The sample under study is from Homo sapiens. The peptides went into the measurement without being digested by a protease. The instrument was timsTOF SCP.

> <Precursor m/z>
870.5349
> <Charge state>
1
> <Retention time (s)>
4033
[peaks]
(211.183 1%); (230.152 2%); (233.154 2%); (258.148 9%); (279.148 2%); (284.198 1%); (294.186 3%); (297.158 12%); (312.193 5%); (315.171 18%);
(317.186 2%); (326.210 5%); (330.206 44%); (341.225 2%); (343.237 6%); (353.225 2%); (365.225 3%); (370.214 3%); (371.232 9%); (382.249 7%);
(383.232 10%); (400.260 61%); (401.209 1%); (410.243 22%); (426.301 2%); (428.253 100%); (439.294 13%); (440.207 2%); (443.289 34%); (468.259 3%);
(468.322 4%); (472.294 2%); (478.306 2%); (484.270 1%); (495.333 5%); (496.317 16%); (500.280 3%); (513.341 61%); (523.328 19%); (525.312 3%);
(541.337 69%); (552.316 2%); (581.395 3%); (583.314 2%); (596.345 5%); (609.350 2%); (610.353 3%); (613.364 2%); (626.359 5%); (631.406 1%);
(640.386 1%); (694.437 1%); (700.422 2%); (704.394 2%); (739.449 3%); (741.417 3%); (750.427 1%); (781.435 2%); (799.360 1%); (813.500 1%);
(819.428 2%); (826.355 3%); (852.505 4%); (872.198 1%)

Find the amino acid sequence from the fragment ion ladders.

For precursor m/z 870.5349 and charge 1+: neutral mass 869.528 Da.

The y ions, taken from the C-terminus, build up from water plus a proton (19.018):
y2 233.154: +214.136 = a gap (could be L/I + T, in either order)
y3 330.206: +97.052 = P
y4 443.289: +113.083 = L/I
y? 700.422: +257.133 = a gap (could be A + W, or E + K, or R + T, in either order)
y? 813.500: +113.078 = L/I
The gap from the last y ion to the whole peptide (MH+) is 57.03, which corresponds to G

In the b series, reading runs from the N-terminus and begins at a proton (1.007):
b? 258.148: +257.141 = a gap (could be E + K, or R + T, in either order)
b? 315.171: +57.023 = G
b? 428.253: +113.082 = L/I
b? 541.337: +113.084 = L/I
b? 739.449: +198.112 = a gap (could be P + T, in either order)
Last b ion to MH+ minus water: 113.08 = L/I

The complement of y 700.422 lies 87.03 from b 258.148: S
The complement of y 233.154 lies 101.06 from b 739.449: T

Peptide: GLSGIIPTL | calculated mass: 869.522 Da. Caveat: nothing in these steps tells L from I.

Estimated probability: 0.99
Fragment matches: 233.154 y2 +TL, 330.206 y3 +P, 443.289 y4 +I, 700.422 y7 +SGI, 813.500 y8 +L, 258.148 b3 +GLS, 315.171 b4 +G, 428.253 b5 +I, 541.337 b6 +I, 739.449 b8 +PT, 312.193 y3-H2O, 297.158 b4-H2O, 410.243 b5-H2O, 523.328 b6-H2O, 230.152 a3, 400.260 a5, 513.341 a6, 852.505 prec-H2O, 284.198 int(GII), 371.232 int(LSGI)